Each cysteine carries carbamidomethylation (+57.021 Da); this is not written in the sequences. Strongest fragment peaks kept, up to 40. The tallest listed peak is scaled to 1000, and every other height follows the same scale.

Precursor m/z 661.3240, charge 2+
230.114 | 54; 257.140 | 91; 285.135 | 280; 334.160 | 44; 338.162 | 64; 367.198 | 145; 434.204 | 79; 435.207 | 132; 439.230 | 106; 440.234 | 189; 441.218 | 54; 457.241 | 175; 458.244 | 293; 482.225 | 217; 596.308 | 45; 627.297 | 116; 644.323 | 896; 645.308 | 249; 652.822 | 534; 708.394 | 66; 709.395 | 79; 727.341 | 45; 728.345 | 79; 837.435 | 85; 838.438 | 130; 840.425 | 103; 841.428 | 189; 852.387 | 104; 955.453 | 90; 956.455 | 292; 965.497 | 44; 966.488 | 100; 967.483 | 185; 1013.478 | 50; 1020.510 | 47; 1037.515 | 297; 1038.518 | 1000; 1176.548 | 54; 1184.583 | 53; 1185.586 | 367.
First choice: HFAEELLN[+0.9840]GYK
ID confidence: near certain
Elemental formula: C61H88N14O19
Mass error: -1.2 ppm
Share of listed intensity explained: 23%
Bond coverage: 8 of 10
Protein match: Putative universal stress protein SAV1710 (SAV1710, Q99TF3)
Ion assignments:
m/z 1037.52: y9
m/z 285.14: b2
m/z 482.23: y4
m/z 367.20: y3
m/z 840.43: b7
m/z 966.49: y8
m/z 257.14: a2
m/z 955.45: b8
m/z 837.44: y7
m/z 708.39: y6
m/z 338.16: b3-H2O
m/z 1184.58: y10
m/z 727.34: b6

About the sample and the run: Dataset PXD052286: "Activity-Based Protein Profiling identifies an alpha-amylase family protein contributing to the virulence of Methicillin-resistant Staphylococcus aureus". The origin of the sample is Staphylococcus aureus. Live cells labelled with biotinylated probes (2 µM) or DMSO, lysed in RIPA, streptavidin enrichment, on-bead trypsin digestion, C18 cleanup; nanoLC C18 60 min gradient, Orbitrap Exploris 480 DDA Top20; Proteome Discoverer 2.5. Recorded for this sample: strain: USA300 JE2; material: cells; medium: tryptic soy agar with 100 mM MgCl2; time: 24 h growth; extract: streptavidin enrichment of probe-labelled proteins. Protease: trypsin. Fragmentation: CID.